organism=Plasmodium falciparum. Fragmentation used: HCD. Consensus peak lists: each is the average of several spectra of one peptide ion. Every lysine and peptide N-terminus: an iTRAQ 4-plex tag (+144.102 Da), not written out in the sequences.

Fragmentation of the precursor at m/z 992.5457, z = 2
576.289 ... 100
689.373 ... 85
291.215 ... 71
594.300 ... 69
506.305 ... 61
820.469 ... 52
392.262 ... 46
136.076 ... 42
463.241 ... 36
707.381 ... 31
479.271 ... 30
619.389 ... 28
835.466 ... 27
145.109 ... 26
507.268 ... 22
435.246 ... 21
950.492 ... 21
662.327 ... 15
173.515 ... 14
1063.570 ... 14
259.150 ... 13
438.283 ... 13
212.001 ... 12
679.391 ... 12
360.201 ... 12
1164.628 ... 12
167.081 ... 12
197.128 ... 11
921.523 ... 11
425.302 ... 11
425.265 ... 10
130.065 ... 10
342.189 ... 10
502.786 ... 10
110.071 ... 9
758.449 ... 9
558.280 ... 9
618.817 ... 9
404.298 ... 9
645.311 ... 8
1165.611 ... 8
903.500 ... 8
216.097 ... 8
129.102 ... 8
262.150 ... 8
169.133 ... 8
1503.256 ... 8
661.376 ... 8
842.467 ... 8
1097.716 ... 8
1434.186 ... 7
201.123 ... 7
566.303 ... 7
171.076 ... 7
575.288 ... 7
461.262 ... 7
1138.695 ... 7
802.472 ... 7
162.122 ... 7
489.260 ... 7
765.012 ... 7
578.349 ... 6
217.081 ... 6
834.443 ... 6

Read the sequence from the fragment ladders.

A neutral mass of 1983.077 Da follows from the precursor at m/z 992.5457 with charge 2+.

From a start of water plus a proton (19.018), the y ions read from the C-terminal end:
y1 291.215: +272.197 = K(+144.10)
y2 392.262: +101.047 = T
y3 506.305: +114.043 = N
y4 619.389: +113.084 = L/I
y6 835.466: +216.077 = a gap that fits C + L/I, or D + T, or E + S (order open)
y7 950.492: +115.026 = D
y8 1063.570: +113.078 = L/I
y9 1164.628: +101.058 = T
How far from the last y ion to MH+? 819.46 = a gap of unknown composition

b series, read from the N-terminus, beginning at a proton (1.007):
b1 259.150: +258.143 = N with the terminal +144.10
b2 360.201: +101.051 = T
b3 507.268: +147.067 = F
b4 594.300: +87.032 = S
b5 707.381: +113.081 = L/I
b6 820.469: +113.088 = L/I
b7 921.523: +101.054 = T

Reading, N- to C-terminus: NTFSLLTLD[216.077]LNTK (unresolved stretches are given as masses). L is written for L/I.

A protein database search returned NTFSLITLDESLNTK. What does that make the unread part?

216.077 Da is ES, whose residues add up to 216.075.
The peptide's calculated mass is 1983.077 Da.

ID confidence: 99%
Assigned peaks: 145.109 [tag ion], 201.123 [int. SL], 216.097 [int. NT], 217.081 [int. ES], 259.150 [b1], 291.215 [y1], 342.189 [b2-H2O], 360.201 [b2], 392.262 [y2], 479.271 [a3], 489.260 [b3-H2O], 506.305 [y3], 507.268 [b3], 566.303 [a4], 576.289 [b4-H2O], 594.300 [b4], 619.389 [y4], 679.391 [a5], 689.373 [b5-H2O], 707.381 [b5], 820.469 [b6], 835.466 [y6], 903.500 [b7-H2O], 921.523 [b7], 950.492 [y7], 1063.570 [y8], 1164.628 [y9]